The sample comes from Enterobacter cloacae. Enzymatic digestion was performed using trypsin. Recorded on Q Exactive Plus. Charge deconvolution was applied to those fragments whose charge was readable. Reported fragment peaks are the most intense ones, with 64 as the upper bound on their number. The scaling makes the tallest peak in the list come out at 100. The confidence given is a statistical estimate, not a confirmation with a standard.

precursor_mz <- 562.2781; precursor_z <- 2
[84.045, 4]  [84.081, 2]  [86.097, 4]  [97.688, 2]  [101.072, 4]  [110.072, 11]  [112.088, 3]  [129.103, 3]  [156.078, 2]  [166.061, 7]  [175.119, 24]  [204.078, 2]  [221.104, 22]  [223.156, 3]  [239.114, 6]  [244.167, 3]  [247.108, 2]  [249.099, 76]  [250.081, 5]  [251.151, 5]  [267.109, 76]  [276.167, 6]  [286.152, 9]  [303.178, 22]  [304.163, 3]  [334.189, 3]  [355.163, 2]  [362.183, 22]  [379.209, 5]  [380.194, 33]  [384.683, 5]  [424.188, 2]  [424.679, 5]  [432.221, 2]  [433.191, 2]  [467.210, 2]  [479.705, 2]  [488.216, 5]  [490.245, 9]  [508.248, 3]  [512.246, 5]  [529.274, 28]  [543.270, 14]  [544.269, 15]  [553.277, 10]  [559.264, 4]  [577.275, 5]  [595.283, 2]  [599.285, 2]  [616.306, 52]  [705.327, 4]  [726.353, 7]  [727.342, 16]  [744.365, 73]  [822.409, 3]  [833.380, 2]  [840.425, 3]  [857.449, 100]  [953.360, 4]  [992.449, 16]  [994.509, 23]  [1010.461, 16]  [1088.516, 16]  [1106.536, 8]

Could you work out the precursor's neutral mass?
1122.542 Da, where the mass equals 2 times (m/z − 1.00728).

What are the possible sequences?
EHLQSPEQR [0.99]

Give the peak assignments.
84.05,imm E-H2O
86.10,imm L/I
101.07,imm Q
110.07,imm H
112.09,imm R-NH3
175.12,y1+
223.16,int HL-CO
239.11,a2+
249.10,b2-H2O+
251.15,int HL
267.11,b2+
286.15,y2-NH3+
303.18,y2+
355.16,int PEQ
362.18,b3-H2O+
379.21,int HLQ
380.19,b3+
432.22,y3+
490.25,b4-H2O+
508.25,b4+
512.25,y4-NH3+
529.27,y4+
553.28,p-H2O++
577.28,b5-H2O+
595.28,b5+
599.29,y5-NH3+
616.31,y5+
726.35,y6-H2O+
727.34,y6-NH3+
744.37,y6+
840.43,y7-NH3+
857.45,y7+
994.51,y8+

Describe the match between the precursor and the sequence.
Compared with the calculated m/z (562.2782), the error amounts to -0.1 ppm.

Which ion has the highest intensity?
m/z 857.449 corresponds to y7+, i.e. the last 7 residues (LQSPEQR), charge 1+.

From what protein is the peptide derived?
Succinate dehydrogenase iron-sulfur subunit (sdhB, A0A7H8UKA4), residues 132 to 140.

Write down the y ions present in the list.
y1, y2, y3, y4, y5, y6, y7 and y8.